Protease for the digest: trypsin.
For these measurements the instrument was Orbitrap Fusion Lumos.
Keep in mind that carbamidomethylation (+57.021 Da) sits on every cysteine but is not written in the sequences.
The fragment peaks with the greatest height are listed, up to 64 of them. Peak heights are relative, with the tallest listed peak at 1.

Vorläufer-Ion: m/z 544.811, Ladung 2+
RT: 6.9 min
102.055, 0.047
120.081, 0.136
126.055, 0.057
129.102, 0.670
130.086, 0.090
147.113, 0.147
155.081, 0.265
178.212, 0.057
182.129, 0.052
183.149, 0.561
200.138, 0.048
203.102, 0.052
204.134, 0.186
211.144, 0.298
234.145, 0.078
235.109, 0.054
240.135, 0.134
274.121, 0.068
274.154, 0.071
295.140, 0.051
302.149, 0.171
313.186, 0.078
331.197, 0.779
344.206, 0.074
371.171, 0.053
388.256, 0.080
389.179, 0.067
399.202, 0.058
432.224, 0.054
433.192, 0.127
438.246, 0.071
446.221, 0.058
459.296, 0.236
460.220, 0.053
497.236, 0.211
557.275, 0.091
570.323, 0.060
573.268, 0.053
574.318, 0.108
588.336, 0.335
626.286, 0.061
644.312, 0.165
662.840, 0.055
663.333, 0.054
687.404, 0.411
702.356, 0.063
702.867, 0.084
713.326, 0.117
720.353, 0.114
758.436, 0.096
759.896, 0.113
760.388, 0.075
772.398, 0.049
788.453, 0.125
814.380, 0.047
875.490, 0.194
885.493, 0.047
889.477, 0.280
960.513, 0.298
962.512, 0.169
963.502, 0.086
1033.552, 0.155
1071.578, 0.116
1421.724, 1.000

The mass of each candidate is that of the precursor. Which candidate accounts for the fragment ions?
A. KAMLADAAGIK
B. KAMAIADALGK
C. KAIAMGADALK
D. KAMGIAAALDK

B, which is KAMAIADALGK.

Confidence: very high, 99%
What each peak is:
y_1-H2O	129.102
y_1-NH3	130.086
y_1	147.113
b_2-H2O	182.129
b_2	200.138
y_2	204.134
y_7^2	344.206
y_4	388.256
y_6	574.318
y_7	687.404
y_8	758.436
b_8	772.398
b_9	885.493
y_9	889.477
y_10	960.513